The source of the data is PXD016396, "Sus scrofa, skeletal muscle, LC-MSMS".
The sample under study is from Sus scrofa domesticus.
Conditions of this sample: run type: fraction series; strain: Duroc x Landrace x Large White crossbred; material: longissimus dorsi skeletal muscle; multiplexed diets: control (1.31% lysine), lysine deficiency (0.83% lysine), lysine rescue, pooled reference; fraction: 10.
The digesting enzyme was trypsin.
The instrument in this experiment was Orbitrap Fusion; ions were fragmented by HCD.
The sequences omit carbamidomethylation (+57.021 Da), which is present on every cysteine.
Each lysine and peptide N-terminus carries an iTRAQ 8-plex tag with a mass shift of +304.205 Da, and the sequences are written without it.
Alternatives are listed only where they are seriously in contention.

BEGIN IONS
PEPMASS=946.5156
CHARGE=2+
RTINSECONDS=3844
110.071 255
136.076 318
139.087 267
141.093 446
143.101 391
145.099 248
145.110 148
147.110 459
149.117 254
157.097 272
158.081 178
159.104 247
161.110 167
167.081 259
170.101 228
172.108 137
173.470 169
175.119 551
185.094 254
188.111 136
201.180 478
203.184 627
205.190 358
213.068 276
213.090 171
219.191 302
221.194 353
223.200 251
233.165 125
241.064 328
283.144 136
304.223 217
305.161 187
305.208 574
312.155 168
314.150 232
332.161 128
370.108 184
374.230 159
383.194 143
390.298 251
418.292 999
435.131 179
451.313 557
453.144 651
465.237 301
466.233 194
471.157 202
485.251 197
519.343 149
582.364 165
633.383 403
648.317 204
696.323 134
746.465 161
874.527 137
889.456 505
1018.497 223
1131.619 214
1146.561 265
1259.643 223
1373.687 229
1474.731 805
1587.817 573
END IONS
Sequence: ITNLQEGAIYYFR (prob. 99%)
Modifications: only the fixed ones
Chemical formula: C81[13C]7H134N21[15N]O24
Calculated monoisotopic mass: 1891.0147 Da
Explained intensity: 32%
Neutral mass: 1891.017 Da
Order taken from the database: G7-A8, Y11-F12
Peak assignments: 175.119 (y1 +R), 485.251 (y3 +YF), 648.317 (y4 +Y), 889.456 (y7 +GAI), 1018.497 (y8 +E), 1146.561 (y9 +Q), 1259.643 (y10 +L), 1373.687 (y11 +N), 1474.731 (y12 +T), 418.292 (b1 +I), 519.343 (b2 +T), 633.383 (b3 +N), 746.465 (b4 +L), 874.527 (b5 +Q), 1131.619 (b8 +EGA), 305.161 (y2-NH3), 390.298 (a1), 136.076 (imm Y)